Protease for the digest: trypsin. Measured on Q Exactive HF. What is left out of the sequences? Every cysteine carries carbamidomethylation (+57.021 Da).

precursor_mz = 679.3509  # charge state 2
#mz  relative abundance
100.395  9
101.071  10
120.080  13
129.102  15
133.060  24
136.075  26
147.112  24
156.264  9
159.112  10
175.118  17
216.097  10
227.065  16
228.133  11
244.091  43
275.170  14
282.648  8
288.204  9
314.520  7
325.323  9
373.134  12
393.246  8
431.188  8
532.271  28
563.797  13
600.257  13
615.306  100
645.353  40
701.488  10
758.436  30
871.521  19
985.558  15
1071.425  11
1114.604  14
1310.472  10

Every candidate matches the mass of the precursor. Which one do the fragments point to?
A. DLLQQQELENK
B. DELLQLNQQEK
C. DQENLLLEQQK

Selected: C, DQENLLLEQQK.

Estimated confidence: 99%
Peak identities: 147.112 (y1), 275.170 (y2), 532.271 (y4), 645.353 (y5), 758.436 (y6), 871.521 (y7), 985.558 (y8), 1114.604 (y9), 244.091 (b2), 373.134 (b3), 600.257 (b5), 129.102 (y1-H2O), 227.065 (b2-NH3), 216.097 (a2), 228.133 (NL internal), 101.071 (Q immonium)